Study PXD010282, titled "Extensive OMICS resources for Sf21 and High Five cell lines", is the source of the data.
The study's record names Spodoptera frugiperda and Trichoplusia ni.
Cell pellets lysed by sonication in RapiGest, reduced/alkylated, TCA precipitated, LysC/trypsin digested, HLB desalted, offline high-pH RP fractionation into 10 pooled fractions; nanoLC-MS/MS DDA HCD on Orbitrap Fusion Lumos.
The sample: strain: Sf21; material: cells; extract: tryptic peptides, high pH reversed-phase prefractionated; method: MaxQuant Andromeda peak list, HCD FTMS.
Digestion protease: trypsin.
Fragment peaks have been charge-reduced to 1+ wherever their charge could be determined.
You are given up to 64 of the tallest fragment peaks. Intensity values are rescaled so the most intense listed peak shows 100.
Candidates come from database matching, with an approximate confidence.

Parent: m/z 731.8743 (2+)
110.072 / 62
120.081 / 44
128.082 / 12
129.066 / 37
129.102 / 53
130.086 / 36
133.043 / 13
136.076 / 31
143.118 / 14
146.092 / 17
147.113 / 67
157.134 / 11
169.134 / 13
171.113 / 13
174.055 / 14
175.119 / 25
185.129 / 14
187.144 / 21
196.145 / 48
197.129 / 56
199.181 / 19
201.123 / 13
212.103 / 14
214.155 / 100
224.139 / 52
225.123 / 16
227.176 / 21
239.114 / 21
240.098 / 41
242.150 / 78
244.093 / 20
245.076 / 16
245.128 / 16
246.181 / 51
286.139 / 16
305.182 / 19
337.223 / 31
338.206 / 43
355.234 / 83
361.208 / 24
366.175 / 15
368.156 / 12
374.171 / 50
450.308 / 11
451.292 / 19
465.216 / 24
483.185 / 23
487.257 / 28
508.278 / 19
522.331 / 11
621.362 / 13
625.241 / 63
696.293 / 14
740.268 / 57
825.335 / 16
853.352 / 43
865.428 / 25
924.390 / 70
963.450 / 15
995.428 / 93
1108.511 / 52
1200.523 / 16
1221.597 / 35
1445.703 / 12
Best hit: QLLLAAIDC[Carbamidomethyl]C[Carbamidomethyl]SAK 99%
Molecular formula: C61H107N17O20S2
Monoisotopic mass: 1461.7320 Da
Error: +1.4 ppm
Explained intensity: 56%
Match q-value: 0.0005
Residues the ladder does not order: Q1-L2, S11-A12
Peaks accounted for: y1 (147.113); y3 (305.182); y4 (465.216); y5 (625.241); y6 (740.268); y7 (853.352); y8 (924.390); y9 (995.428); y10 (1108.511); y11 (1221.597); b2 (242.150); b3 (355.234); y1-H2O (129.102); y1-NH3 (130.086); y2-NH3 (201.123); b2-H2O (224.139); b2-NH3 (225.123); b3-H2O (337.223); b3-NH3 (338.206); b4-H2O (450.308); b4-NH3 (451.292); b5-NH3 (522.331); a2 (214.155); LA-CO internal (157.134); LA internal (185.129); LL-CO internal (199.181); LL internal (227.176); imm. C(cam) (133.043)